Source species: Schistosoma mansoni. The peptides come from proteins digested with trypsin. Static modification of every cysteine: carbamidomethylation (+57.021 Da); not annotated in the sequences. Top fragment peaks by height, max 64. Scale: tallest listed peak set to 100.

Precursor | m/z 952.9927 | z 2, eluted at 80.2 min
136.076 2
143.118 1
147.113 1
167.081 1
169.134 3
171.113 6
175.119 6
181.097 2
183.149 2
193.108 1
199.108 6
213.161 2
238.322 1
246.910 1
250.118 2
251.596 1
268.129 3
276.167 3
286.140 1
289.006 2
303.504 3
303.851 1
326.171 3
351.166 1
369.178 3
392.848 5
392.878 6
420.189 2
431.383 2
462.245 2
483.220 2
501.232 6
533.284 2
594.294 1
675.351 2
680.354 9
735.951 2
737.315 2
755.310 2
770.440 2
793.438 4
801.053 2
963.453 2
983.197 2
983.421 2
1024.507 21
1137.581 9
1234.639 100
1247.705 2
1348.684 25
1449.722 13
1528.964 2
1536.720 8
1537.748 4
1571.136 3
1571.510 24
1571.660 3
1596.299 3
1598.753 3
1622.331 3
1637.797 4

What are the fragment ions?
y1 +R at 175.12; y2 +T at 276.17; y3 +W at 462.25; y4 +A at 533.28; y5 +F at 680.35; y6 +I at 793.44; y8 +AC at 1024.51; y9 +I at 1137.58; y10 +P at 1234.64; y11 +N at 1348.68; y12 +T at 1449.72; y14 +TS at 1637.80; b2 +GL at 171.11; a2 at 143.12; int PT-H2O at 181.10; int PT at 199.11; int PTS-H2O at 268.13; int PTS at 286.14; int PTSTN at 501.23

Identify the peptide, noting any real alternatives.
GLPTSTNPIACIFAWTR - confident, 99%

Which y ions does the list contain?
y1, y2, y3, y4, y5, y6, y8, y9, y10, y11, y12 and y14.

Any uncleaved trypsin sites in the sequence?
None were missed.